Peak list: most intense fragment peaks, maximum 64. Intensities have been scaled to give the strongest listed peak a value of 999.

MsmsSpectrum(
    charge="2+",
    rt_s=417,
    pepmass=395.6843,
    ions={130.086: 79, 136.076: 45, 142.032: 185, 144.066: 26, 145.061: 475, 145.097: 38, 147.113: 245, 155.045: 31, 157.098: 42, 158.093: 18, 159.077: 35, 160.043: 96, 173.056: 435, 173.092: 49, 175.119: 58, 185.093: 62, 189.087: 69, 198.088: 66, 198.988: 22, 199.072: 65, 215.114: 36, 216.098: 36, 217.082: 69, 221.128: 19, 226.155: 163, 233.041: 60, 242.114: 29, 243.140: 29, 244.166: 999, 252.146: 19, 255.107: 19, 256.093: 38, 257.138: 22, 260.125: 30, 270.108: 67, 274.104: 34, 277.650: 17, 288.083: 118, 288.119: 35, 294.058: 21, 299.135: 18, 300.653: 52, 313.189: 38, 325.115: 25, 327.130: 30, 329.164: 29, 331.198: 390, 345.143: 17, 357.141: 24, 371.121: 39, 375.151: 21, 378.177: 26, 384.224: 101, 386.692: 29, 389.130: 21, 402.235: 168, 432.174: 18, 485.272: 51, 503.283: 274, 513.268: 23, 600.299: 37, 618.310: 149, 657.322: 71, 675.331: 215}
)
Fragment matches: y1 147.113, y2 244.166, y3 331.198, y4 402.235, y5 503.283, y5++ 252.146, y6 618.310, y7 675.331, b2 173.056, b3 288.083, b4 389.130, y1-NH3 130.086, y2-H2O 226.155, y3-H2O 313.189, y4-H2O 384.224, y5-H2O 485.272, y5-H2O++ 243.140, y6-H2O 600.299, y6-H2O++ 300.653, y7-H2O 657.322, y7-H2O++ 329.164, b2-H2O 155.045, b4-H2O 371.121, a2 145.061, internal-TA-CO 145.097, internal-SP-CO 157.098, internal-AS 159.077, internal-TA 173.092, internal-SP 185.093, internal-DT-CO 189.087, internal-DT-H2O 199.072, internal-DT 217.082, internal-TAS-H2O 242.114, internal-GDT-H2O 256.093, internal-TAS 260.125, internal-DTA-H2O 270.108, internal-GDT 274.104, internal-DTA 288.119, internal-GDTA 345.143, internal-DTAS 375.151
Top hit: N(+0.98)GDTASPK, probability 99%
Calculated mass: 789.3505 Da; Error: +4.5 ppm; Intensity explained: 84%; Source protein: Protein disulfide-isomerase (P4HB, P07237); Neutral mass: 789.354 Da

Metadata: The sample was obtained from Homo sapiens. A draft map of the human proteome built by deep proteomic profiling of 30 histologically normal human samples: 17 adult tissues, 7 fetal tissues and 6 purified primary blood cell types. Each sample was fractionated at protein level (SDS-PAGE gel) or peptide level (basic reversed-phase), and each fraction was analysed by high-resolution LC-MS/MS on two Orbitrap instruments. The sample: clinical group: histologically normal; time: fetal; material: gut; extract: SDS-PAGE gel protein fractionation; method: gel fractionation, LTQ Orbitrap Velos; fraction: 13. Protease used: trypsin. The spectra were recorded with HCD fragmentation.